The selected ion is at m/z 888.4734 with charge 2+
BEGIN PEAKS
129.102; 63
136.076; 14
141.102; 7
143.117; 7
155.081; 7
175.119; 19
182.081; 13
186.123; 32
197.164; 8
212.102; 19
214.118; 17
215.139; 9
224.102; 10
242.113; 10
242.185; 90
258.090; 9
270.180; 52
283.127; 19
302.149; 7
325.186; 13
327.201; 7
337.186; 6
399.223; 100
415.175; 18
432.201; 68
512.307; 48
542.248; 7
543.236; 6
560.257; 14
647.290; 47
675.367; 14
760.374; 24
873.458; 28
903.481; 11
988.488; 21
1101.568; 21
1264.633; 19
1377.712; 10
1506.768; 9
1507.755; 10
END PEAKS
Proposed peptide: [Carbamidomethyl]-VLELYLDLLSQPC[Carbamidomethyl]R
ID confidence: moderate
Ions assigned:
129.10: a_1
136.08: imm(Y)
175.12: y_1
242.19: a_2
258.09: internal PC[Carbamidomethyl]
270.18: b_2
399.22: b_3
415.18: y_3-NH3
432.20: y_3
512.31: b_4
542.25: y_4-H2O
543.24: y_4-NH3
560.26: y_4
647.29: y_5
675.37: b_5
760.37: y_6
873.46: y_7
903.48: b_7
988.49: y_8
1101.57: y_9
1264.63: y_10
1377.71: y_11
1506.77: y_12

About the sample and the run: Conditions of this sample: genotype: wild type. Digestion: trypsin. Fragmentation was done with HCD.